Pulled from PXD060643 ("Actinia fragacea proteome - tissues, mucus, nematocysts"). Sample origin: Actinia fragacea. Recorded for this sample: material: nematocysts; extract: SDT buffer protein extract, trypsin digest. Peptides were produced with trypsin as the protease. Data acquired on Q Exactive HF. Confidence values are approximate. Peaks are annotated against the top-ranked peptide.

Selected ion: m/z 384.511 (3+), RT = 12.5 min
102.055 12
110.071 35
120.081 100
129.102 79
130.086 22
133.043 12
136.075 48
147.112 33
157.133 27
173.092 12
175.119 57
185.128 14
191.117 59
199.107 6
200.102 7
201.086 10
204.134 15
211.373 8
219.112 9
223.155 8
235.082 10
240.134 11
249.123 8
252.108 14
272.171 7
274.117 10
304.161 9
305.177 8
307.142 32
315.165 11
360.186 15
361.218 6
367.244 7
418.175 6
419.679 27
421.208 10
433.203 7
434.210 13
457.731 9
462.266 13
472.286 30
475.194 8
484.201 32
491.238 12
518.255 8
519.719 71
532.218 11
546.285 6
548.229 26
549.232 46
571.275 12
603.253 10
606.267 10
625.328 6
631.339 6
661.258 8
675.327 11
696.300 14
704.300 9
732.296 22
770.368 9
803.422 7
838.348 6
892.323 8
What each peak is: 102.055 -> Imm-E, 129.102 -> y1-H2O+, 130.086 -> y1-NH3+, 133.043 -> Imm-C(cam), 147.112 -> y1+, 157.133 -> a2+, 185.128 -> b2+, 307.142 -> y2+, 418.175 -> y3-H2O+, 419.679 -> y6++, 475.194 -> y7-H2O++, 484.201 -> y7++, 519.719 -> y8++, 532.218 -> EMRD internal, 838.348 -> y6+
Sequences that fit:
#1 LAEMRDEC[+57.0215]K (very high)
Molecular formula: C45H78N14O17S2; Explained intensity: 33%; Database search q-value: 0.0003; Order not fixed by the main ion series: M4-E7